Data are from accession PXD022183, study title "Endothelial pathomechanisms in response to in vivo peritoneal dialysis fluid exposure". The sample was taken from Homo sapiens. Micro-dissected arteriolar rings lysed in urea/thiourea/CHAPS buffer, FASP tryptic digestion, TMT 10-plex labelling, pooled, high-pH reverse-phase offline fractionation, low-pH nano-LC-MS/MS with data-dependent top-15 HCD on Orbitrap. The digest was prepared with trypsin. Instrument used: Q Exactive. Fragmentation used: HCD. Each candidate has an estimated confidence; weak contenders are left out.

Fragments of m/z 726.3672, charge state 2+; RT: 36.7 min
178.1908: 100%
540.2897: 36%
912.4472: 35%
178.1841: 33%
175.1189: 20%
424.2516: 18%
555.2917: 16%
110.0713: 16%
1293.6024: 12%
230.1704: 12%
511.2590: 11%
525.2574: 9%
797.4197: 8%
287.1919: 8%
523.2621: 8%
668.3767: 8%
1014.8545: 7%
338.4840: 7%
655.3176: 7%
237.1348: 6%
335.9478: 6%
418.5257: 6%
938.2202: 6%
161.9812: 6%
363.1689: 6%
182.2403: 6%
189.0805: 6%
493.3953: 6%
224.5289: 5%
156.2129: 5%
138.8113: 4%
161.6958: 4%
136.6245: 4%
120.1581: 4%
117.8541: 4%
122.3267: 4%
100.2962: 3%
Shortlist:
1. [TMT6plex]-GHMLEN[Deamidated]HVER 0.99
Mods: a TMT 6/10/11-plex tag on the N-terminus and deamidation on N6; Theoretical neutral mass: 1450.7190 Da; Precursor error: +0.6 ppm; Bonds covered: 8 of 9; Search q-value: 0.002; Observed mass: 1450.720 Da; Residues the ladder does not order: V8-E9
Marked peaks: 110.0713 Imm-H, 175.1189 y1, 230.1704 intact tag, 237.1348 int. HV, 287.1919 b1, 424.2516 b2, 523.2621 y4-NH3, 525.2574 b7²⁺, 540.2897 y4, 555.2917 b3, 655.3176 y5, 668.3767 b4, 797.4197 b5, 912.4472 b6